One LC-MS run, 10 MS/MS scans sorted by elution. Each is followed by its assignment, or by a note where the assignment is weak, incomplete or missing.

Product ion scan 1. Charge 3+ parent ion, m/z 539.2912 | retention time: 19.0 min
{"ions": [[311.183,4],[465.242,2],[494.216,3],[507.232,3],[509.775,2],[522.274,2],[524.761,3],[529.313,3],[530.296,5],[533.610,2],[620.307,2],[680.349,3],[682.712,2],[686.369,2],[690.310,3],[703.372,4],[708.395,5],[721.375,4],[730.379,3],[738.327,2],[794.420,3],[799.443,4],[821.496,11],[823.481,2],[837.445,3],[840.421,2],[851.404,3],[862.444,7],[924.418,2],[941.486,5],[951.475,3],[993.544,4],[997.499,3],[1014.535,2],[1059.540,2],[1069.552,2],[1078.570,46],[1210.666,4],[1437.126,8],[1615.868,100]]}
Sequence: RGPPPPPTASEPTRR [probable, 90%]
Peak identities: b10-NH3 941.486 | b3 311.183 | b14++ 721.375 | y14++ 730.379 | y9-NH3 997.499 | y4 529.313 | y9 1014.535 | precursor-NH3+++ 533.610 | b11-H2O 1069.552

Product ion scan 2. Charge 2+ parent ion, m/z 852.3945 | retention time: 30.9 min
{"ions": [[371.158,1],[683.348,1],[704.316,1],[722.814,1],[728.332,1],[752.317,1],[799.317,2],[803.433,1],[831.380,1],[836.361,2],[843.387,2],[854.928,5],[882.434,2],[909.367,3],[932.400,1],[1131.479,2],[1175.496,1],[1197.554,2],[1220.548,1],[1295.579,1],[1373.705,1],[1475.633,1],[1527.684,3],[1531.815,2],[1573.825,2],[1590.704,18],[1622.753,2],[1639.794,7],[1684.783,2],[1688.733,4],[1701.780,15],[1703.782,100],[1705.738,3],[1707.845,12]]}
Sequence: IPGTDAQAQAEDM[+15.9949]NVK [probable, 90%]
Peak identities: y15 1590.704 | precursor-H2O++ 843.387 | b12 1197.554 | b9 882.434 | y8-H2O 932.400 | b7 683.348 | y14-H2O 1475.633 | y11 1220.548

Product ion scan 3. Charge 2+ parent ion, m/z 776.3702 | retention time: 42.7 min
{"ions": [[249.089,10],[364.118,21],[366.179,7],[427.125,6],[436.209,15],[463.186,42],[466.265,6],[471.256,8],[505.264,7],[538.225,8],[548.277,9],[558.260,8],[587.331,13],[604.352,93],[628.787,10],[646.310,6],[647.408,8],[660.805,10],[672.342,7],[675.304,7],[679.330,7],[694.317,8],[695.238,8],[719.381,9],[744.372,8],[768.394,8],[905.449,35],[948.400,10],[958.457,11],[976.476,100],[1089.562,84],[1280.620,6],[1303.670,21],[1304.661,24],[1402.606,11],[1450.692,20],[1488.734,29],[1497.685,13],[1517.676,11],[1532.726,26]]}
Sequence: TM[+15.9949]DVIAEGDPGFKR [confident, 99%]
Peak identities: y9 976.476 | y5 604.352 | y10 1089.562 | b4 463.186 | y8 905.449 | b3 364.118 | y12 1303.670 | y13 1450.692 | y5-NH3 587.331 | y9-H2O 958.457 | b9 948.400 | b2 249.089 | y6 719.381 | precursor-CH4SO++ 744.372 | b5-H2O 558.260

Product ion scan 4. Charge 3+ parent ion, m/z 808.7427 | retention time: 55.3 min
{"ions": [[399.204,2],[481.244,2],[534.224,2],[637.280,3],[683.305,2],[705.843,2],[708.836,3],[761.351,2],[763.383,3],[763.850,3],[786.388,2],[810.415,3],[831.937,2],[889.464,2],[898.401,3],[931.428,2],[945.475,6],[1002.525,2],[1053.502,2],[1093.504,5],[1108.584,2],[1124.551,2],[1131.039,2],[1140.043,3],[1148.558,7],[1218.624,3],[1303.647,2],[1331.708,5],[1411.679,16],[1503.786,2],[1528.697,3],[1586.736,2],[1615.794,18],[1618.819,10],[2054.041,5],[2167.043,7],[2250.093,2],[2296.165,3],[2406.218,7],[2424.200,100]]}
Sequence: KELTYQNTDLSEIKEEEQVK [probable, 90%]
Peak identities: precursor 2424.200 | y19++ 1148.558 | y18 2167.043 | b9 1093.504 | y11 1331.708 | y10 1218.624 | y19-NH3++ 1140.043 | b19-NH3++ 1131.039 | y7 889.464 | b8-NH3++ 481.244

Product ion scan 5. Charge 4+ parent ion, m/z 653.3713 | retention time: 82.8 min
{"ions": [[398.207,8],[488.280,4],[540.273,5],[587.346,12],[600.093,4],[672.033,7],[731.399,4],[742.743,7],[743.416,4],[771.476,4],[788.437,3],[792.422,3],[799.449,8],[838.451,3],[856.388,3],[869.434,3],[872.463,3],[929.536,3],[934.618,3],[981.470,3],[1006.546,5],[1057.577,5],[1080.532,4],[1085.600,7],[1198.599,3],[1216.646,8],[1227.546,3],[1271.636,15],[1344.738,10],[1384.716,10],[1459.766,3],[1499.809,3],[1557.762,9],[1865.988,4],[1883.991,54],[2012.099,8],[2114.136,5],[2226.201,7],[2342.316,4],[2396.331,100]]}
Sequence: TIGILTKPDLVDKGTEDKVVDVVR [probable, 90%]
Peak identities: y22 2396.331 | y17 1883.991 | y5 587.346 | y12 1344.738 | y18 2012.099 | y22+++ 799.449 | y11 1216.646 | y20 2226.201 | y20+++ 742.743 | y18++ 1006.546 | y4 488.280 | y17-H2O 1865.988 | y13 1459.766 | y8 929.536

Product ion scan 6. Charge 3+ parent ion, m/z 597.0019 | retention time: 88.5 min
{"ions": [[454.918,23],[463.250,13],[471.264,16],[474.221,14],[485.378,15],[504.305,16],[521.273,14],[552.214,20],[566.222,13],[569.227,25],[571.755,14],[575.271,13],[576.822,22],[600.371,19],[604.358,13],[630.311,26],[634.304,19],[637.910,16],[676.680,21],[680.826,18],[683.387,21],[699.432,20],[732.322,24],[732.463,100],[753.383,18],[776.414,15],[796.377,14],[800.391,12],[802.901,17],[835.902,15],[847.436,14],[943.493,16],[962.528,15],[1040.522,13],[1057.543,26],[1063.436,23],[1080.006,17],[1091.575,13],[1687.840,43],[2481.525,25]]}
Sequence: IKIGSTVEDNPLYVLK [probable, 90%]
Peak identities: y6 732.463 | b10 1057.543 | b7 699.432 | b6 600.371 | b9 943.493 | b9-H2O++ 463.250 | b10-NH3 1040.522

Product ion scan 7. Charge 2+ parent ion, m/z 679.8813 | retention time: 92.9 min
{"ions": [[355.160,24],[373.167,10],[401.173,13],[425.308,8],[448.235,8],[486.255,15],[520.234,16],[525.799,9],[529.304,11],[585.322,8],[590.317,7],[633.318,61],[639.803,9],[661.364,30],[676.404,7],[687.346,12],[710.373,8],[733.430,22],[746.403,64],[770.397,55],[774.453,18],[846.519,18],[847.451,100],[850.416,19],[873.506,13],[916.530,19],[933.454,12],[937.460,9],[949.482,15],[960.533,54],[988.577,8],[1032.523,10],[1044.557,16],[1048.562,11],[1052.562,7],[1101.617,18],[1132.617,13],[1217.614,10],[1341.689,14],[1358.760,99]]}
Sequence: KEDLVLPEFLR [confident, 99%]
Peak identities: precursor 1358.760 | y5 661.364 | b3-H2O 355.160 | y9 1101.617 | y6 774.453 | b4 486.255 | y7 873.506 | b3 373.167 | b5 585.322
Likely interfering peptide: EGDVLTLLESER (2+), giving y4 520.234 | y5 633.318 | y6 746.403 | y7 847.451 | y8 960.533

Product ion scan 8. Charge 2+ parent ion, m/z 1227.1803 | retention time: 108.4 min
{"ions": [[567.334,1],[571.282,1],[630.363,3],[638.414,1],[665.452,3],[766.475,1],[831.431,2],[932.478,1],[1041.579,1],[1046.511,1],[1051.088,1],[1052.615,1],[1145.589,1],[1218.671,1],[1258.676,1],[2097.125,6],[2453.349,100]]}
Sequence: LLEPLVTQVTTLVNTNSKGPSNK [probable, 90%]
Peak identities: precursor 2453.349 | y6 630.363 | y8 831.431 | y11 1145.589 | y9 932.478 | y10 1046.511 | precursor-NH3++ 1218.671 | y12 1258.676 | b7 766.475

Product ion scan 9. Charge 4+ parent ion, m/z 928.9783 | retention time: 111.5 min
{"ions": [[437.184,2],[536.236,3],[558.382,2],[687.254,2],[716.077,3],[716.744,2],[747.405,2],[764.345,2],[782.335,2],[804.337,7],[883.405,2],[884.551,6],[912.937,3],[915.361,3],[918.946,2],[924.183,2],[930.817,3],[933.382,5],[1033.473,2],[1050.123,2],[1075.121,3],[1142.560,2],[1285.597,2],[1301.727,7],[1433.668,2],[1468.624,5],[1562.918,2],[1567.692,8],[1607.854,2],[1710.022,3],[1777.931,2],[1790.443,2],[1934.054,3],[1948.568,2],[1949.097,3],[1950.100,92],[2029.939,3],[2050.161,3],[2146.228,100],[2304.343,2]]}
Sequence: EEGPYEVEVTYDGVPVPGSPFPLEAVAPTKPSKVK [possible, 60%]
Peak identities: y21 2146.228 | y19 1950.100 | b14 1567.692 | b7 804.337 | y8 884.551 | b13 1468.624 | b8 933.382 | y21+++ 716.077 | b8-H2O 915.361 | b6-H2O 687.254

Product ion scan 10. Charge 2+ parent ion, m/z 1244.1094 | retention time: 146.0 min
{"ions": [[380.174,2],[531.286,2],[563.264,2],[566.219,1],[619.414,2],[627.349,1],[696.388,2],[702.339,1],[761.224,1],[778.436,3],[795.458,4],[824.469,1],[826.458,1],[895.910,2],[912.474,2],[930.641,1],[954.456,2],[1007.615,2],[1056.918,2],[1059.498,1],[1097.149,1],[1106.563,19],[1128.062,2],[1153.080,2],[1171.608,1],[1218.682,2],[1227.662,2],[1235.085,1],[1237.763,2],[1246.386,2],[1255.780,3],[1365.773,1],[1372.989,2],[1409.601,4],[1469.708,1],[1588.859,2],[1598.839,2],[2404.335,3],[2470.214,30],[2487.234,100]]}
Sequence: QFPPILVVLASAESEDEVEEASK [possible, 60%]
Peak identities: precursor 2487.234 | y21++ 1106.563 | y13 1409.601 | b7-NH3 778.436 | b9 1007.615 | y5 563.264 | b13 1365.773

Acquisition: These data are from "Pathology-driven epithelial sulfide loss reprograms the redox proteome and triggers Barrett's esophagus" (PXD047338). Derived from Homo sapiens. Sample conditions: material: esophageal biopsy. The peptides come from proteins digested with trypsin. The measurements were made on timsTOF Pro 2.